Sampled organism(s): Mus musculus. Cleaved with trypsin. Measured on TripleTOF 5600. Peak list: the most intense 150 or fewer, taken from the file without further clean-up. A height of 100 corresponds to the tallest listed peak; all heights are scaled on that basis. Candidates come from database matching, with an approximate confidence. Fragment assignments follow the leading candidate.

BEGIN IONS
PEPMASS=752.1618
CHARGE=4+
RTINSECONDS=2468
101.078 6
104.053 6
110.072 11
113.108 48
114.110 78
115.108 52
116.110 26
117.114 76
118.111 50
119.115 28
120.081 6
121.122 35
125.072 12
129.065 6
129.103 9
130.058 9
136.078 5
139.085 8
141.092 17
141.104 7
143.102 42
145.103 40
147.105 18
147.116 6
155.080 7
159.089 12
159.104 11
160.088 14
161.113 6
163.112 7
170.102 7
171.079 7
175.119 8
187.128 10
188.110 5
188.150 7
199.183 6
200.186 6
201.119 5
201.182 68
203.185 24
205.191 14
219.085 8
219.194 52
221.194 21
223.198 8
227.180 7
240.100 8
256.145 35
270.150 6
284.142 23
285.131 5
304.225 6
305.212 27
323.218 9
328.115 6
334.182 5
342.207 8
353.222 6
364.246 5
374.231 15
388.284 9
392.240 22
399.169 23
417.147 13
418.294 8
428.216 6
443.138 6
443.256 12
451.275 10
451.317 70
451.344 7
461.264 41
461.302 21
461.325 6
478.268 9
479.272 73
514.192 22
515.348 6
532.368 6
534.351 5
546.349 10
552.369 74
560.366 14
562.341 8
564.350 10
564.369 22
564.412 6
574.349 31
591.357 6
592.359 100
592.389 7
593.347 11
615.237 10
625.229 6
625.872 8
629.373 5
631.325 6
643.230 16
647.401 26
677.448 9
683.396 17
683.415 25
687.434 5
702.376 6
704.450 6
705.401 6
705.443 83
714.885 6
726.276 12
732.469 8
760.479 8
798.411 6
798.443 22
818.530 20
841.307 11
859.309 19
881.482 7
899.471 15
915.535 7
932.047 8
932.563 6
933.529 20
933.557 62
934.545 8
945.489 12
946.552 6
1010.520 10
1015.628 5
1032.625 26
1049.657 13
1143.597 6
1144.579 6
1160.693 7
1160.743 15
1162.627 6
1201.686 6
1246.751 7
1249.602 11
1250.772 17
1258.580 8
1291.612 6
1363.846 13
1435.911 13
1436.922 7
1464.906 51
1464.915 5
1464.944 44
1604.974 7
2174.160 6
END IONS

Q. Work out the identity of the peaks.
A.
* 451.317 = y1
* 552.369 = y2
* 683.415 = y3
* 342.207 = y3^2
* 798.443 = y4
* 899.471 = y5
* 1258.580 = y8
* 392.240 = b1
* 479.272 = b2
* 592.359 = b3
* 705.443 = b4
* 818.530 = b5
* 933.557 = b6
* 1032.625 = b7
* 1464.906 = b8
* 932.047 = b11^2
* 534.351 = y2-H2O
* 881.482 = y5-H2O
* 1010.520 = y6-H2O
* 461.264 = b2-H2O
* 574.349 = b3-H2O
* 687.434 = b4-H2O
* 915.535 = b6-H2O
* 364.246 = a1
* 451.275 = a2
* 564.369 = a3
* 677.448 = a4
* 1436.922 = a8
* 256.145 = internal PW-CO
* 284.142 = internal PW
* 399.169 = internal PWD
* 514.192 = internal PWDD
* 647.401 = internal DVK[iTRAQ8plex]
* 104.053 = imm. M
* 159.089 = imm. W
* 305.212 = cleaved tag
* 113.108 = tag reporter
* 114.110 = tag reporter
* 115.108 = tag reporter
* 116.110 = tag reporter
* 117.114 = tag reporter
* 118.111 = tag reporter
* 119.115 = tag reporter
* 121.122 = tag reporter

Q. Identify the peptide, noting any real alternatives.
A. [iTRAQ8plex]-SSILLDVK[iTRAQ8plex]PWDDETDMTK[iTRAQ8plex] - 99%

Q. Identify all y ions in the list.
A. y1, y2, y3, y4, y5 and y8.

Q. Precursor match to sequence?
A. From the calculated m/z, 752.1622, an error of -0.5 ppm follows.

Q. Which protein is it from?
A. Elongation factor 1-beta (Eef1b, O70251), residues 140 to 157; number of other genes with the same peptide: 1.

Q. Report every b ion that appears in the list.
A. b1, b2, b3, b4, b5, b6, b7, b8 and b11.